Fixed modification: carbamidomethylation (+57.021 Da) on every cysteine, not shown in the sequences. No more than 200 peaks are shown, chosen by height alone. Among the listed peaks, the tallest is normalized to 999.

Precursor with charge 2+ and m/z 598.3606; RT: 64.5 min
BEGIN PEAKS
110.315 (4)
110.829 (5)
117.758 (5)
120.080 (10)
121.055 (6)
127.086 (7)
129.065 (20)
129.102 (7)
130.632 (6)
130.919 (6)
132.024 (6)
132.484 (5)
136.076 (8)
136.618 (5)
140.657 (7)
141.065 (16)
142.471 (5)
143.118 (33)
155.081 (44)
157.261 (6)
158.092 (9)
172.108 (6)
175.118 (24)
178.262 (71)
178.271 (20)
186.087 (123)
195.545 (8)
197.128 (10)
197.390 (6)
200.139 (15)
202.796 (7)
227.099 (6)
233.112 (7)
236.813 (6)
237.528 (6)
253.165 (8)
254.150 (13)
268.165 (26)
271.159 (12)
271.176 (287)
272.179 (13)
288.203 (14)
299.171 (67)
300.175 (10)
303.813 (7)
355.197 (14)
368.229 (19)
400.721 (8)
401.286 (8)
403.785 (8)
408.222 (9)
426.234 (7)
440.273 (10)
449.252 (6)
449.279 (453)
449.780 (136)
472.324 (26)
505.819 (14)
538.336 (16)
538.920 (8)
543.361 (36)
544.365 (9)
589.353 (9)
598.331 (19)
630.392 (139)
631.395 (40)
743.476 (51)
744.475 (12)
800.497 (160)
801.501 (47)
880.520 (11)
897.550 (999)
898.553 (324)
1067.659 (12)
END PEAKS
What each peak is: 175.118 (y1 +R) | 288.203 (y2 +L) | 401.286 (y3 +L) | 472.324 (y4 +A) | 543.361 (y5 +A) | 630.392 (y6 +S) | 743.476 (y7 +L) | 800.497 (y8 +G) | 897.550 (y9 +P) | 449.279 (y9(2+)) | 505.819 (y10(2+) +L) | 1067.659 (y11 +G) | 129.065 (b2 +AG) | 186.087 (b3 +G) | 299.171 (b4 +L) | 271.176 (y2-17) | 880.520 (y9-17) | 440.273 (y9-18(2+)) | 158.092 (a3) | 589.353 (precursor-18(2+)) | 127.086 (internal PG-28) | 155.081 (internal PG) | 268.165 (internal GLP) | 355.197 (internal PGLS) | 426.234 (internal PGLSA) | 272.179 (y2-17 13C) | 300.175 (b4 13C) | 449.780 (y9(2+) 13C) | 544.365 (y5 13C) | 631.395 (y6 13C) | 744.475 (y7 13C) | 801.501 (y8 13C) | 898.553 (y9 13C)
ID: AGGLPGLSAALLR (99%)
Monoisotopic mass: 1194.7085 Da
Explained intensity: 88%
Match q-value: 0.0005
Neutral mass: 1194.707 Da
Termini: one end was not made by the enzyme

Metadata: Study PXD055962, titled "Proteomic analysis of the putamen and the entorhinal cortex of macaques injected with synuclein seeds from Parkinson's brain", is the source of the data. Digestion: trypsin. Instrument = Orbitrap Fusion Lumos; fragmentation = HCD.